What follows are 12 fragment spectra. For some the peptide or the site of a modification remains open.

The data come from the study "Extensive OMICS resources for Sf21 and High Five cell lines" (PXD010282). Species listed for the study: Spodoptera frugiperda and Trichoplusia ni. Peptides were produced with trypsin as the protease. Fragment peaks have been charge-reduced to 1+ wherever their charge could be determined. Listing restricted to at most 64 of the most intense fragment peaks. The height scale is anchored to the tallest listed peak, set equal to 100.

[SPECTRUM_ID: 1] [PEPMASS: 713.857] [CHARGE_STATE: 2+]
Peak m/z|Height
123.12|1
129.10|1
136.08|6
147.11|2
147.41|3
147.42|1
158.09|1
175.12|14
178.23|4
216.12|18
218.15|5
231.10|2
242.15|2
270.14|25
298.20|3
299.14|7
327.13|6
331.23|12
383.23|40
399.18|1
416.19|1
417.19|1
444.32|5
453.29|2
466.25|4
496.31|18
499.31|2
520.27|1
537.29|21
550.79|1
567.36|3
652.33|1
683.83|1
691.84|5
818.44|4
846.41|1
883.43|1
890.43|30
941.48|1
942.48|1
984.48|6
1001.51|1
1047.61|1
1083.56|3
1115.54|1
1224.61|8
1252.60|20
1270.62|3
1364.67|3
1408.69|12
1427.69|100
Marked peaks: {"y1 +R": 175.12, "y4 +PGH": 466.25, "y5 +A": 537.29, "y9": 1001.51, "y10^2 +V": 550.79, "b2 +YY": 327.13, "b7": 890.43, "b10 +APG": 1115.54, "b11 +H": 1252.60, "y1-17": 158.09, "y5-17": 520.27, "y8-17": 883.43, "y9-17": 984.48, "y10-17": 1083.56, "a2": 299.14, "a11": 1224.61, "immonium Y": 136.08}
Matches:
* YYVTIIDAPGHR with a sodium ion in place of a proton (+21.982 Da); the site is not settled (prob. 0.90)

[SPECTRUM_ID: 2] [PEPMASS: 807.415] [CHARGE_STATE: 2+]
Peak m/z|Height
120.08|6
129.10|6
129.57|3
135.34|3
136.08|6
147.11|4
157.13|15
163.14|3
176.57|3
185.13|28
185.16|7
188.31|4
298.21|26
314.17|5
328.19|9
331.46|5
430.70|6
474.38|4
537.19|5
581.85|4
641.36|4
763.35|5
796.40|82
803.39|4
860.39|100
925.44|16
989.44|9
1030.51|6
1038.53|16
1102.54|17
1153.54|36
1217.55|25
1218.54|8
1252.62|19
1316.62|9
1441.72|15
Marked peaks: {"y7": 763.35, "y8 +P": 860.39, "y8^2": 430.70, "y9 +E": 989.44, "y10 +L": 1102.54, "y11 +D": 1217.55, "y12 +V": 1316.62, "b2 +AI": 185.13, "b3 +L": 298.21, "y8-64": 796.40, "y9-64": 925.44, "y10-64": 1038.53, "y12-64": 1252.62, "a2": 157.13, "int LVD": 328.19}
Matches:
* AILVDLEPGT[Dehydrated]M[Oxidation]DSVR (prob. 0.35)
* AILVDLEPGTM[Oxidation]D[Dehydrated]SVR (prob. 0.30)
* AILVDLEPGTM[Oxidation]DS[Dehydrated]VR (prob. 0.20)
These differ only in where the modification sits.

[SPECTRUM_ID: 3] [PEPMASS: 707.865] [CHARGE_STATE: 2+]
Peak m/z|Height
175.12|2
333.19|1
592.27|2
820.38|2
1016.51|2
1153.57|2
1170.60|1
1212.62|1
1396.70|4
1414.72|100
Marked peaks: {"y1 +R": 175.12, "y12": 1170.60, "y11-17": 1016.51, "y12-17": 1153.57, "precursor": 1414.72}
Matches:
* MLHGEVVAVGPGAR, carrying a sodium ion in place of a proton (+21.982 Da) at an undetermined site (prob. 0.40)

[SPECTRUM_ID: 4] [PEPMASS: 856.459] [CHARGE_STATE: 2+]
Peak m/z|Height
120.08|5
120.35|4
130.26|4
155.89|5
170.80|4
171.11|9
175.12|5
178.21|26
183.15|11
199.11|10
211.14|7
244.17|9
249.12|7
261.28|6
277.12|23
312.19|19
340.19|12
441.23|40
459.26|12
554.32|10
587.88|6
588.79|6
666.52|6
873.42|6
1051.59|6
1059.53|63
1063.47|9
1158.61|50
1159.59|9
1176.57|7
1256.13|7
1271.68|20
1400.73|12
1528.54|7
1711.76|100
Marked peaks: {"y2 +PK": 244.17, "y4 +TN": 459.26, "y10": 1059.53, "y11 +V": 1158.61, "y12 +I": 1271.68, "y13 +Q[Deamidated]": 1400.73, "b2 +TP": 199.11, "b3 +I": 312.19, "b4 +Q[Deamidated]": 441.23, "b5 +I": 554.32, "a2": 171.11, "int PI-28": 183.15, "int PI": 211.14, "int PIQ[Deamidated]": 340.19}
Matches:
* TPIQ[Deamidated]IVGDDLTVTNPK (prob. 0.90)
Matched intensity: 52%
Order not shown by the fragments: T1-P2, G7-V12, T13-N14, P15-K16

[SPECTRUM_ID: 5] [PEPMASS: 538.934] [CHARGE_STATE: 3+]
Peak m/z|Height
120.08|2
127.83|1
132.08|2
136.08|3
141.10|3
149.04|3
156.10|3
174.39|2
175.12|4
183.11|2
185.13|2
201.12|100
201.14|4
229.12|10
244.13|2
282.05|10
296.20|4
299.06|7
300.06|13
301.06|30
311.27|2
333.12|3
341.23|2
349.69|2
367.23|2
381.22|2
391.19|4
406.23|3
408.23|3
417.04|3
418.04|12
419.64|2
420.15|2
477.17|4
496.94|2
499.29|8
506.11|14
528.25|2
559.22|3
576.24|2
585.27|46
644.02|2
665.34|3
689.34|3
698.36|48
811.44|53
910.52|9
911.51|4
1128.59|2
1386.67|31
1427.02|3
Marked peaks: {"y1 +R": 175.12, "y3 +SE": 391.19, "y4 +H": 528.25, "y5 +G": 585.27, "y6 +L": 698.36, "y6^2": 349.69, "y7 +I": 811.44, "y7^2": 406.23, "y8 +V": 910.52, "y9 +W[Dioxidation]": 1128.59, "y11^2 +SN": 665.34, "y12 +G": 1386.67, "b2 +DI": 229.12, "a2": 201.12, "int NW[Dioxidation]": 333.12, "int SNW[Dioxidation]": 420.15, "int GSNW[Dioxidation]": 477.17}
Matches:
* DIGSNW[Dioxidation]VILGHSER (prob. 0.90)
Matched intensity: 66%
Order not shown by the fragments: D1-I2, S4-N5, S12-E13

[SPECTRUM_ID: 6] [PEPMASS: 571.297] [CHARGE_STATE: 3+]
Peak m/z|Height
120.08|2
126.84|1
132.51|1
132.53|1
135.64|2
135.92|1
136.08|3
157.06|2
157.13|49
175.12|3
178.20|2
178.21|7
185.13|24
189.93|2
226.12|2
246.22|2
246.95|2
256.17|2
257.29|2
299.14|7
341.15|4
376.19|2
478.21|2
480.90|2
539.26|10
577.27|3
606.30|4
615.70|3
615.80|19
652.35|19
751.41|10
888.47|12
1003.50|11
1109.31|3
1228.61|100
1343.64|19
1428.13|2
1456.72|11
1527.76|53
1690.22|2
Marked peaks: {"y1 +R": 175.12, "y3 +SN": 376.19, "y4 +Y": 539.26, "y5 +L": 652.35, "y6 +V": 751.41, "y7 +H": 888.47, "y8 +N[Deamidated]": 1003.50, "y10 +PQ": 1228.61, "y11 +D": 1343.64, "y12 +L": 1456.72, "y13 +A": 1527.76, "b2 +AI": 185.13, "b3 +A": 256.17, "a2": 157.13, "int PQ": 226.12, "int DPQ": 341.15, "int PQN[Deamidated]H": 478.21, "int PQN[Deamidated]HV": 577.27, "immonium Y": 136.08}
Matches:
* AIALDPQN[Deamidated]HVLYSNR (prob. 0.98)
Matched intensity: 83%
Order not shown by the fragments: A1-I2, P6-Q7, S13-N14

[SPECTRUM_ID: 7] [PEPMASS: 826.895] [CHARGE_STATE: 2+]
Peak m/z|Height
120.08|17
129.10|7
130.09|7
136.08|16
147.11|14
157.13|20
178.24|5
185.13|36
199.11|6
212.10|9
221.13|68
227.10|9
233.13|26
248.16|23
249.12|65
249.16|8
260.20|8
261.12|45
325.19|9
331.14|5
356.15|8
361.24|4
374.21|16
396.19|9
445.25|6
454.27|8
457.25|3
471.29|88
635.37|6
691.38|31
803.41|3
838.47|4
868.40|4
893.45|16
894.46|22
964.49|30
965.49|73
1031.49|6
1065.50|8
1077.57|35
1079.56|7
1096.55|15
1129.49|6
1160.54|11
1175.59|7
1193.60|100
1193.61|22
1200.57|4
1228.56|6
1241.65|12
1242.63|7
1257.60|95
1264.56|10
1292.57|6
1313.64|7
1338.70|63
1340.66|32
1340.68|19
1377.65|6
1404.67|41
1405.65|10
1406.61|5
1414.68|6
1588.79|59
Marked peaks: {"y1 +K": 147.11, "y2 +T": 248.16, "y3 +L": 361.24, "y9": 1031.49, "y10 +E": 1160.54, "y11 +P": 1257.60, "y12 +F": 1404.67, "b2 +TF": 249.12, "b3 +F": 396.19, "b12": 1405.65, "y1-18": 129.10, "y1-17": 130.09, "y10-64": 1096.55, "y11-64": 1193.60, "y12-64": 1340.68, "b10-64": 1129.49, "b11-64": 1228.56, "a2": 221.13, "immonium F": 120.08}
Matches:
* TFFPEEVSSM[Oxidation]VLTK with a sodium ion in place of a proton (+21.982 Da); the site is not settled (prob. 0.90)

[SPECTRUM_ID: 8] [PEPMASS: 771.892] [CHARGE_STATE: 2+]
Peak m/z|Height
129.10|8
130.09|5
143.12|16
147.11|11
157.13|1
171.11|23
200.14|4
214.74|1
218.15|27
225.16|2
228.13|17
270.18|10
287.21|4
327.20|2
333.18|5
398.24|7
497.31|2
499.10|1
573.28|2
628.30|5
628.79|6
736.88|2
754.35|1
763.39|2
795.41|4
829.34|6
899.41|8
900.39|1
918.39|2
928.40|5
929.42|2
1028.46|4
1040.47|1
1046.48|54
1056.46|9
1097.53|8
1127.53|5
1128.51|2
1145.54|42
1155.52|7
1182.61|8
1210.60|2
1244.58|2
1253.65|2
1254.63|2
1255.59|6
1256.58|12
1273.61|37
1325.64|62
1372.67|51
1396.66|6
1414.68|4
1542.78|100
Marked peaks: {"y1 +K": 147.11, "y2 +A": 218.15, "y3 +D": 333.18, "y9": 899.41, "y10 +F": 1046.48, "y11 +V": 1145.54, "y11^2": 573.28, "y12 +Q": 1273.61, "y13 +V": 1372.67, "b2 +AV": 171.11, "b3 +V": 270.18, "b4 +Q": 398.24, "b5 +V": 497.31, "b7 +FE[Cation:Na]": 795.41, "b11": 1097.53, "b12 +I": 1210.60, "b13 +D": 1325.64, "b14 +A": 1396.66, "y1-18": 129.10, "y1-17": 130.09, "y2-18": 200.14, "y10-18": 1028.46, "y11-18": 1127.53, "y11-17": 1128.51, "y12-18": 1255.59, "y12-17": 1256.58, "y12-18^2": 628.30, "y12-17^2": 628.79, "a2": 143.12, "a12": 1182.61, "precursor": 1542.78, "int VQ": 228.13, "int VVQ": 327.20}
Matches:
* AVVQVFEGTSGIDAK with a sodium ion in place of a proton (+21.982 Da); the site is not settled (prob. 0.90)

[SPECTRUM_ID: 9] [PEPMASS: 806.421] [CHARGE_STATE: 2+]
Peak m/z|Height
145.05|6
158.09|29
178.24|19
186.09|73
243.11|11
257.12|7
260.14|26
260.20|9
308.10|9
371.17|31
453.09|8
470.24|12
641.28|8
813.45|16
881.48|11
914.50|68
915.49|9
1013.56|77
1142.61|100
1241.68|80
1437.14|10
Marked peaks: {"y2 +LK": 260.20, "y8": 813.45, "y9 +T": 914.50, "y10 +V": 1013.56, "y11 +E": 1142.61, "y12 +V": 1241.68, "b2 +NA": 186.09, "b3 +G": 243.11, "b4 +Q": 371.17, "b5 +V": 470.24, "a2": 158.09, "int AGQ": 257.12}
Matches:
* NAGQVEVTNDGAT[Dehydrated]ILK (prob. 0.45)
* NAGQVEVTND[Dehydrated]GATILK (prob. 0.40)
These differ only in where the modification sits.

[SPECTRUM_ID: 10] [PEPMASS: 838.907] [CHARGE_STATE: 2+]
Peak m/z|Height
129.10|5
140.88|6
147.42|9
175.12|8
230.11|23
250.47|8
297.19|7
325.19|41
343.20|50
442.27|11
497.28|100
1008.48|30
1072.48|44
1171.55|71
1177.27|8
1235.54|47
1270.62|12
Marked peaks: {"y1 +R": 175.12, "y5": 497.28, "y10": 1072.48, "y11 +Y": 1235.54, "b2 +[Carbamyl]-VS": 230.11, "b3 +L": 343.20, "b4 +V": 442.27, "y10-64": 1008.48, "y11-64": 1171.55, "y12-64": 1270.62, "b3-18": 325.19}
Matches:
* [Carbamyl]-VSLVYGQM[Oxidation]NEPPGAR (prob. 0.35)

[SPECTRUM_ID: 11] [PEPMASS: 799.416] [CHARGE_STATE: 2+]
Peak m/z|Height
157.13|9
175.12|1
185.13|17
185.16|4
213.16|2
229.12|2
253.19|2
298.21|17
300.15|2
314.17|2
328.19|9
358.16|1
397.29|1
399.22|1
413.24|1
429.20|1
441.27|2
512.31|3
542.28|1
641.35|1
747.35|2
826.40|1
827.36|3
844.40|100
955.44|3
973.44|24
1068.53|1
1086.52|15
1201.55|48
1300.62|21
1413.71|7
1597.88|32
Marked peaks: {"y1 +R": 175.12, "y7": 747.35, "y8 +P": 844.40, "y9 +E": 973.44, "y10 +L": 1086.52, "y11 +D": 1201.55, "y12 +V": 1300.62, "y13 +L": 1413.71, "b2 +AI": 185.13, "b3 +L": 298.21, "b4 +V": 397.29, "b5 +D": 512.31, "y8-18": 826.40, "y9-18": 955.44, "a2": 157.13, "int LV-28": 185.16, "int LV": 213.16, "int DL": 229.12, "int LVD": 328.19, "int DLE": 358.16, "int ILVD": 441.27}
Matches:
* AILVDLEPGT[Dehydrated]MDSVR (prob. 0.35)
* AILVDLEPGTMD[Dehydrated]SVR (prob. 0.30)
* AILVDLEPGTMDS[Dehydrated]VR (prob. 0.20)
These differ only in where the modification sits.

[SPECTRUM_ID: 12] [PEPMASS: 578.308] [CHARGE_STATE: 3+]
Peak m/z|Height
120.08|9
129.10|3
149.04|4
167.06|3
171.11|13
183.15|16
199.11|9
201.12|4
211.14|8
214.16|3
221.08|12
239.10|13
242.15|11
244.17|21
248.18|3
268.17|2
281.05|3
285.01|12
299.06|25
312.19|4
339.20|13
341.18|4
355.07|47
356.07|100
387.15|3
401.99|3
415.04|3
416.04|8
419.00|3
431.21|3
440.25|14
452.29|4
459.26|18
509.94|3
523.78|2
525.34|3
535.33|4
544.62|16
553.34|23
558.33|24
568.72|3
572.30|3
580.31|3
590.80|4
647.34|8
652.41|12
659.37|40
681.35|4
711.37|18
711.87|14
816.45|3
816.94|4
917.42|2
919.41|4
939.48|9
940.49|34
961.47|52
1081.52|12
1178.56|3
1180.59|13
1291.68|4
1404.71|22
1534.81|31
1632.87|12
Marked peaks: {"y2 +PK": 244.17, "y4 +TN": 459.26, "y5 +V": 558.33, "y6 +T": 659.37, "y10": 1081.52, "y11 +V": 1180.59, "y11^2": 590.80, "y12^2 +I": 647.34, "y13^2 +Q": 711.37, "y14 +I": 1534.81, "y15^3 +P": 544.62, "b2 +TP": 199.11, "b3 +I": 312.19, "b4 +Q": 440.25, "b5 +I": 553.34, "b6 +V": 652.41, "b9 +GD[Cation:Na]D": 961.47, "y1-18": 129.10, "y3-17": 341.18, "y13-17": 1404.71, "b5-18": 535.33, "a2": 171.11, "a5": 525.34, "precursor-18^3": 572.30, "int PI-28": 183.15, "int TV": 201.12, "int PI": 211.14, "int IQ-28": 214.16, "int IQ": 242.15, "int PIQ": 339.20, "int PIQI": 452.29}
Matches:
* TPIQIVGDDLTVTNPK with a sodium ion in place of a proton (+21.982 Da); the site is not settled (prob. 0.90)